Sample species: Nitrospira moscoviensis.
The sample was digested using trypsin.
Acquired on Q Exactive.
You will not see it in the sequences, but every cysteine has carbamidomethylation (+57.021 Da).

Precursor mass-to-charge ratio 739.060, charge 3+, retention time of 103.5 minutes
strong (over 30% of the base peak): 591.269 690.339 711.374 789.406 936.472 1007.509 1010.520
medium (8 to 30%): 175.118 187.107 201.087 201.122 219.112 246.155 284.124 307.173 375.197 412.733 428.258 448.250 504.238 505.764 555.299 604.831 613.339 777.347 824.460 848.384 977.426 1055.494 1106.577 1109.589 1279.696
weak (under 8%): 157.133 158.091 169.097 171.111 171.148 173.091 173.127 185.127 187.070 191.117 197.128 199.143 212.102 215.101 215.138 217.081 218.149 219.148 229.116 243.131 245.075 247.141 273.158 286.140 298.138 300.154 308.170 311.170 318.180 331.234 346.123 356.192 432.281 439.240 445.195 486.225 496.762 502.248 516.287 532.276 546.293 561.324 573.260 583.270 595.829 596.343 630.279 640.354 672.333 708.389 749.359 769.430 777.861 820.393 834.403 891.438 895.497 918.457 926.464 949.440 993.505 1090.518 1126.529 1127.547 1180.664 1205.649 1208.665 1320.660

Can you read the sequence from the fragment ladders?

Converting the precursor at m/z 739.060 (3+) to neutral mass gives 2214.158 Da.

y-ion series, C-terminus onward, starting at 19.018 (water plus a proton):
y1 175.118: +156.100 = R
y2 246.155: +71.037 = A
y3 375.197: +129.042 = E
y4 504.238: +129.041 = E
y5 591.269: +87.031 = S
y6 690.339: +99.070 = V
y7 789.406: +99.067 = V
y8 936.472: +147.066 = F
y9 1007.509: +71.037 = A
y10 1106.577: +99.068 = V
y11 1205.649: +99.072 = V
y12 1320.660: +115.011 = D
Between the last y ion and the whole peptide (MH+): 894.51 = a gap of unknown composition

With a proton (1.007) as the starting point, the b ladder from the N-terminus reads:
b(n) 428.258: +427.251 = a gap of unknown composition
b(n) 596.343: +168.085 = possibly A + P (order not shown)
b(n) 711.374: +115.031 = D
b(n) 824.460: +113.086 = L/I
b(n) 895.497: +71.037 = A
b(n) 1010.520: +115.023 = D
b(n) 1109.589: +99.069 = V
b(n) 1208.665: +99.076 = V
b(n) 1279.696: +71.031 = A

What the steps support is <427.251><168.085>DLADVVAFVVSEEAR; they leave the rest open. L = Leu or Ile.

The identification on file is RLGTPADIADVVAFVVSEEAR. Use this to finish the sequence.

427.251: RLGT, 427.254 by calculation
168.085: PA, 168.090 by calculation
The whole peptide comes to 2214.164 Da, against 2214.158 measured.

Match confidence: 99%
What each peak is: 157.13 IA-CO internal, 158.09 y1-NH3, 169.10 PA internal, 171.11 LG internal, 171.15 VV-CO internal, 173.09 EA-CO internal, 175.12 y1, 185.13 IA internal, 187.07 AD internal, 187.11 VS internal, 191.12 AF-CO internal, 199.14 VV internal, 201.09 EA internal, 201.12 DI-CO internal, 215.10 DV internal, 217.08 SE internal, 219.11 AF internal, 219.15 FV-CO internal, 229.12 DI internal, 246.16 y2, 247.14 FV internal, 284.12 PAD internal, 286.14 ADV internal, 300.15 ADI internal, 318.18 VAF internal, 346.12 SEE internal, 356.19 b7++, 375.20 y3, 412.73 b8++, 428.26 b4, 448.25 b9++, 486.23 y4-H2O, 496.76 b10-H2O++, 504.24 y4, 505.76 b10++, 546.29 b11-H2O++, 555.30 b11++, 573.26 y5-H2O, 583.27 PADIAD internal, 591.27 y5, 595.83 b12-H2O++, 596.34 b6, 604.83 b12++, 640.35 b13++, 672.33 y6-H2O, 690.34 y6, 711.37 b7, 789.41 y7, 824.46 b8, 895.50 b9, 918.46 y8-H2O, 936.47 y8, 993.51 b10-NH3, 1007.51 y9, 1010.52 b10, 1106.58 y10, 1109.59 b11, 1180.66 a12, 1205.65 y11, 1208.67 b12, 1279.70 b13, 1320.66 y12